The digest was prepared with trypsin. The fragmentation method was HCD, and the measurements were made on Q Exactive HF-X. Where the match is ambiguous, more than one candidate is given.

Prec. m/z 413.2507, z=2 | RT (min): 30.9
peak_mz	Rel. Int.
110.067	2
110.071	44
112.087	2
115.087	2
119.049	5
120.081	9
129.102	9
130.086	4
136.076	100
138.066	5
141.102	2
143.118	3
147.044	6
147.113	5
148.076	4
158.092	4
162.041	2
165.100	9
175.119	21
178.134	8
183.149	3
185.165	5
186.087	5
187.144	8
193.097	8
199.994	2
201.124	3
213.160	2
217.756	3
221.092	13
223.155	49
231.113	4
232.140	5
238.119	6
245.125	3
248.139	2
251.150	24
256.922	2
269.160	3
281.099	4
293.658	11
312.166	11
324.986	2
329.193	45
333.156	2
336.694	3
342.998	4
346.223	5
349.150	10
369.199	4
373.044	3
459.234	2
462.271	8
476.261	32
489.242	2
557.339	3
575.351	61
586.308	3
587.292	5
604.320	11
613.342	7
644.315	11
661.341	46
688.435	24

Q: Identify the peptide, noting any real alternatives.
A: HILSLSR
Conf.: 98%
Lower-ranked matches: none in contention

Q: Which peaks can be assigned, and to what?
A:
110.071,imm H
112.087,imm R-NH3
158.092,y1-NH3
175.119,y1
223.155,a2
245.125,y2-NH3
251.150,b2
346.223,b3-H2O
462.271,y4
557.339,y5-H2O
575.351,y5
688.435,y6
Probably mixed in: YGQFPGR, charge 2, m/z 412.71; its peaks: b2 221.092, y2 232.140, y3 329.193, b3 349.150, y4 476.261, y5 604.320, y6 661.341